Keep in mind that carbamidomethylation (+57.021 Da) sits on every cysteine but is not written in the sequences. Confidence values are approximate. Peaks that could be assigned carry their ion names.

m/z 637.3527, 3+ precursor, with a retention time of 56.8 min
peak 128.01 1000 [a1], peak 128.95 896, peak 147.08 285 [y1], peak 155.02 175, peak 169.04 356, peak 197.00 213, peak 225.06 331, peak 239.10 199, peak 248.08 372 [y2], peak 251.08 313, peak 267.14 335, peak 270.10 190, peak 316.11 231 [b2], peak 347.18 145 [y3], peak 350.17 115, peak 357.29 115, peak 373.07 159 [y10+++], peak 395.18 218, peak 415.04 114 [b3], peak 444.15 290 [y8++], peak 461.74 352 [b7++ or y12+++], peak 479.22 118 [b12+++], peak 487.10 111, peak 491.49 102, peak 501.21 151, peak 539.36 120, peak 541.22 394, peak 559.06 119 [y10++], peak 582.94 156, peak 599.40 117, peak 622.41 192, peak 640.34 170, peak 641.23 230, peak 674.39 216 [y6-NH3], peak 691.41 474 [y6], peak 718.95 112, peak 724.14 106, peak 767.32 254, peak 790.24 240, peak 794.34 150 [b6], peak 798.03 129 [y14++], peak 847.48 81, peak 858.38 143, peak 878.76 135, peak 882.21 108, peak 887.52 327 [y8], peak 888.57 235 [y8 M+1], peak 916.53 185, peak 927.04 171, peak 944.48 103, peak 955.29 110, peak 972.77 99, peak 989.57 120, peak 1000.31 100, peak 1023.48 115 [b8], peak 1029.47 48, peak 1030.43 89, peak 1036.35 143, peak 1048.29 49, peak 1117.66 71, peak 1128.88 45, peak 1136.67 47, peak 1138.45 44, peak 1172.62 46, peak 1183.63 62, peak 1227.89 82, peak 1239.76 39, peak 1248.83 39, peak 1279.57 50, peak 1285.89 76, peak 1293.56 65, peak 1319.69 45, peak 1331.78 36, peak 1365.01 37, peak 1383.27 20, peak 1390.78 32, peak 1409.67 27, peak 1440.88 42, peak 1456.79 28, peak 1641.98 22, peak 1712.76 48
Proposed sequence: [Acetyl]-LCVLHEKTPVSEKVTK
Probability correct: 85%
Other candidates: another sequence or form (confidence 15%)
Chemical formula: C84H144N22O26S
Monoisotopic mass: 1909.0343 Da
Intensity explained: 36%
Bond coverage: 9 of 15
Taxon: Bos taurus
Measured neutral mass: 1909.036 Da
Order not fixed by the main ion series: L1-C2, L4-E6, K7-T8, P9-V10, S11-E12

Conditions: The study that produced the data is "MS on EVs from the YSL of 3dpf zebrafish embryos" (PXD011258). Organism of origin: Danio rerio. Proteins were subjected to digestion with trypsin. Acquisition details: instrument LTQ Orbitrap, fragmentation HCD. Fragment masses are of low resolution, good to about 0.5 m/z.